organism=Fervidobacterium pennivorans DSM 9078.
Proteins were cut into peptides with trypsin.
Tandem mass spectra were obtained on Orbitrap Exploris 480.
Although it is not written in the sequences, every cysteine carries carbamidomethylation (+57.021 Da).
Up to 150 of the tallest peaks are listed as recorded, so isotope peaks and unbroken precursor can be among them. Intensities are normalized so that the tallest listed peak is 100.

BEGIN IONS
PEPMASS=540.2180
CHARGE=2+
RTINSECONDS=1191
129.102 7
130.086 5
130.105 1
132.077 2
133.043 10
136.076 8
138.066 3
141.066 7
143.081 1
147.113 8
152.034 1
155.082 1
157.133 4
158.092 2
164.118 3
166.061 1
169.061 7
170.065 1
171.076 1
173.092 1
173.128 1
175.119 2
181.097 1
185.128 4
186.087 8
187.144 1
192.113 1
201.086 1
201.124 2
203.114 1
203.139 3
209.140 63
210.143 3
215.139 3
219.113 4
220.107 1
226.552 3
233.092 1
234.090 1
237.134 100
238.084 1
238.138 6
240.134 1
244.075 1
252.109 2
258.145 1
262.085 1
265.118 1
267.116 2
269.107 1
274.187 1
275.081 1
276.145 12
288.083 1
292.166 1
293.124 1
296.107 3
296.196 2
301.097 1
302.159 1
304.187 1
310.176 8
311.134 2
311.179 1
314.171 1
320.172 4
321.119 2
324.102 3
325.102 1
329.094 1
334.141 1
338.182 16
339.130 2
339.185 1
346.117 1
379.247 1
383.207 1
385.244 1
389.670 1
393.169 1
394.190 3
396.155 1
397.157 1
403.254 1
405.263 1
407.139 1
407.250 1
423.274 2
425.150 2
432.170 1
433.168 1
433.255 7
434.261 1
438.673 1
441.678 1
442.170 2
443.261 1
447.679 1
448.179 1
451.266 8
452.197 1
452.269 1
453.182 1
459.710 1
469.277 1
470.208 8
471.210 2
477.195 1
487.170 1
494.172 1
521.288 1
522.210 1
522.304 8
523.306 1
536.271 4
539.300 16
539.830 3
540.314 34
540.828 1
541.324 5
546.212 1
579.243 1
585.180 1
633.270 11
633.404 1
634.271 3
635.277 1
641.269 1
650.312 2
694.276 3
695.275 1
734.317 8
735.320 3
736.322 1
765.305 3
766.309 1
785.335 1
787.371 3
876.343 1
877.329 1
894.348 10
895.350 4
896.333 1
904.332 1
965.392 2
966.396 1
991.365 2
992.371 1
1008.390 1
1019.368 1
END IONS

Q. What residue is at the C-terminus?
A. Lysine, symbol K.

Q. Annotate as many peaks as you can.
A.
147.113  y1
310.176  y2
470.208  y3
633.270  y4
734.317  y5
894.348  y6
447.679  y6++
1008.390  y7
186.087  b2
346.117  b3
129.102  y1-H2O
130.086  y1-NH3
292.166  y2-H2O
452.197  y3-H2O
453.182  y3-NH3
876.343  y6-H2O
877.329  y6-NH3
438.673  y6-H2O++
991.365  y7-NH3
169.061  b2-NH3
329.094  b3-NH3
158.092  a2
407.139  CTY-H2O internal
425.150  CTY internal
585.180  CTYC internal
133.043  imm C(cam)
136.076  imm Y
130.105  y1-H2O 13C
170.065  b2-NH3 13C
311.179  y2 13C
448.179  y6++ 13C
471.210  y3 13C
634.271  y4 13C
635.277  y4 13C2
735.320  y5 13C
736.322  y5 13C2
895.350  y6 13C
992.371  y7-NH3 13C

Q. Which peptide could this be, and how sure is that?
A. ANCTYCYK
Reliability: 0.99